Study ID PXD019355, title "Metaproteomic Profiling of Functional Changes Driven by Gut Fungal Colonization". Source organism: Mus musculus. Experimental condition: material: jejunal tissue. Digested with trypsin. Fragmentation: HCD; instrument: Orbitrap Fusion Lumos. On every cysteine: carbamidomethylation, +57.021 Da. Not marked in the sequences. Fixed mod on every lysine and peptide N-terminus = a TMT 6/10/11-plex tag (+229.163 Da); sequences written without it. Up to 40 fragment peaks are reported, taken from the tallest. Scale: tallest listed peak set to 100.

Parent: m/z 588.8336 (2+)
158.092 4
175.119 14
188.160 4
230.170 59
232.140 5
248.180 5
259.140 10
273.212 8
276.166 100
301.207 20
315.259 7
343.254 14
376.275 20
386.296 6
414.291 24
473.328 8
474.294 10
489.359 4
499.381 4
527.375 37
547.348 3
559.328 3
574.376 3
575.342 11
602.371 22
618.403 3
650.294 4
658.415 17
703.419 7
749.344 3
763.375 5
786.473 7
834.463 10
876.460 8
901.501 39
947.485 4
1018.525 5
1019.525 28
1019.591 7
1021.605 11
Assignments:
y1 +R	175.119
y2 +T	276.166
y5 +MQD	650.294
y6 +L	763.375
y7 +L	876.460
b1 +A	301.207
b2 +L	414.291
b3 +L	527.375
b4 +M	658.415
b5 +Q	786.473
b6 +D	901.501
y1-NH3	158.092
y2-NH3	259.140
a1	273.212
a2	386.296
a3	499.381
cleaved tag	230.170
Suggested sequence: ALLMQDTR (99%)
Elemental formula: C47[13C]4H90N13[15N]O15S | Monoisotopic mass: 1175.6535 Da | Share of listed intensity explained: 65% | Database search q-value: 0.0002 | Organism: Mus musculus | Neutral mass: 1175.653 Da | Specificity: one end was not made by the enzyme | Residues the ladder does not order: none